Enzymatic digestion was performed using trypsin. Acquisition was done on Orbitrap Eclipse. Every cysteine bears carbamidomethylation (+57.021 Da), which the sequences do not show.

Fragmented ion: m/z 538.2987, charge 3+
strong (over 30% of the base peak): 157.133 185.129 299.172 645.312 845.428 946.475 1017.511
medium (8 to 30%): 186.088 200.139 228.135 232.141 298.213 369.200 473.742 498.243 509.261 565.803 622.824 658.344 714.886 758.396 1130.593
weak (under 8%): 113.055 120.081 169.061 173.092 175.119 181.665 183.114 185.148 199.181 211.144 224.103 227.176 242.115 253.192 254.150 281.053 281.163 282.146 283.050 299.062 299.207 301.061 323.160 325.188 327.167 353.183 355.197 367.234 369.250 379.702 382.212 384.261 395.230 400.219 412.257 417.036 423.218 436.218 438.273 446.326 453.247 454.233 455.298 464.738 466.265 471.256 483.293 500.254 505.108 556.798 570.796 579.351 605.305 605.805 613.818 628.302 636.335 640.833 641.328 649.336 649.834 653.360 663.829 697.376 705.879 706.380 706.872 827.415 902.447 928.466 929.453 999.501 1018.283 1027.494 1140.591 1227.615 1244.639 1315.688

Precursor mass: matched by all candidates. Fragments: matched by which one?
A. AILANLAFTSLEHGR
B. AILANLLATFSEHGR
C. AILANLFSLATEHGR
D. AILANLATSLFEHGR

D, that is, AILANLATSLFEHGR.

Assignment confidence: almost certain
Identified fragments: [(120.081, "imm F"), (157.133, "a2+"), (173.092, "internal AT"), (175.119, "y1+"), (185.129, "b2+"), (186.088, "internal AN"), (199.181, "internal IL-CO"), (200.139, "internal NL-CO"), (227.176, "internal IL"), (228.135, "internal NL"), (232.141, "y2+"), (298.213, "b3+"), (299.172, "internal LAN"), (323.160, "y5++"), (369.200, "y3+"), (369.250, "b4+"), (379.702, "y6++"), (400.219, "internal NLAT"), (412.257, "internal ILAN"), (423.218, "y7++"), (455.298, "a5+"), (464.738, "y8-H2O++"), (466.265, "b5-NH3+"), (473.742, "y8++"), (483.293, "b5+"), (498.243, "y4+"), (500.254, "y9-H2O++"), (509.261, "y9++"), (556.798, "y10-H2O++"), (565.803, "y10++"), (579.351, "b6-NH3+"), (613.818, "y11-H2O++"), (622.824, "y11++"), (645.312, "y5+"), (649.336, "y12-H2O++"), (649.834, "y12-NH3++"), (658.344, "y12++"), (705.879, "y13-H2O++"), (706.380, "y13-H2O++ iso1"), (714.886, "y13++"), (758.396, "y6+"), (827.415, "y7-H2O+"), (845.428, "y7+"), (928.466, "y8-H2O+"), (929.453, "y8-NH3+"), (946.475, "y8+"), (999.501, "y9-H2O+"), (1017.511, "y9+"), (1130.593, "y10+"), (1227.615, "y11-NH3+"), (1244.639, "y11+"), (1315.688, "y12+")]